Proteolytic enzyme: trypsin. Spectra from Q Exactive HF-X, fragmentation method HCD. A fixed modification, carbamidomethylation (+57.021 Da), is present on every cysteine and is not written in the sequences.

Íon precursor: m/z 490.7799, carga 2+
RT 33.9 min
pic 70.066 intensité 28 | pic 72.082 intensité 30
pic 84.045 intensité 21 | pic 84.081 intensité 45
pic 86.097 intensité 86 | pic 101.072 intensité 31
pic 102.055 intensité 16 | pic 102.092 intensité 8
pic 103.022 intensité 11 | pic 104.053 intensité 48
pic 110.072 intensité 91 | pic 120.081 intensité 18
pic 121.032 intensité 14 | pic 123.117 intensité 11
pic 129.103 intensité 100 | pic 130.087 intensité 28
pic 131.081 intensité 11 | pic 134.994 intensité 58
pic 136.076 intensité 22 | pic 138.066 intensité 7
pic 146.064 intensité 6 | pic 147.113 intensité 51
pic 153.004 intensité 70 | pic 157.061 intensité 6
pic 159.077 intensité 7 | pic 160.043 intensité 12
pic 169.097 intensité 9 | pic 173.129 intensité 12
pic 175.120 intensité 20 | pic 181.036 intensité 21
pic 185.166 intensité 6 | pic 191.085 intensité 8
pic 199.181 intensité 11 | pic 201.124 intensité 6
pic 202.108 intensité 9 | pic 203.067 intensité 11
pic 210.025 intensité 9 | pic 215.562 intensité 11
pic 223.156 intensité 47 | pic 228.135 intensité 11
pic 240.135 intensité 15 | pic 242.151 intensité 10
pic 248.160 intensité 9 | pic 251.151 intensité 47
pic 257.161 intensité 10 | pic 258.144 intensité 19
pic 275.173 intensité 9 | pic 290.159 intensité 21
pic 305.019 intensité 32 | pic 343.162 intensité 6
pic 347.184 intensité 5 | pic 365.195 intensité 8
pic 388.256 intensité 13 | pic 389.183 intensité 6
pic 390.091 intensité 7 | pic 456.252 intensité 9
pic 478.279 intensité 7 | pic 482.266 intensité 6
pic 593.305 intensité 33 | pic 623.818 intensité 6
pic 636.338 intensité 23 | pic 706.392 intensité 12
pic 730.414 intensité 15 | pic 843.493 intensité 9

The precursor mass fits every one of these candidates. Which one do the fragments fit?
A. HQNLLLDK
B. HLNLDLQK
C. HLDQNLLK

B: HLNLDLQK.

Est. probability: 0.99
Fragment annotation:
m/z 84.05: imm. Q-NH3
m/z 84.08: imm. K-NH3
m/z 86.10: imm. L/I
m/z 101.07: imm. Q
m/z 110.07: imm. H
m/z 129.10: y1-H2O
m/z 130.09: y1-NH3
m/z 147.11: y1
m/z 223.16: a2
m/z 251.15: b2
m/z 257.16: y2-H2O
m/z 258.14: y2-NH3
m/z 275.17: y2
m/z 343.16: internal NLD
m/z 347.18: b3-H2O
m/z 365.20: b3
m/z 388.26: y3
m/z 478.28: b4
m/z 482.27: prec-NH3²⁺
m/z 593.31: b5
m/z 706.39: b6
m/z 730.41: y6
m/z 843.49: y7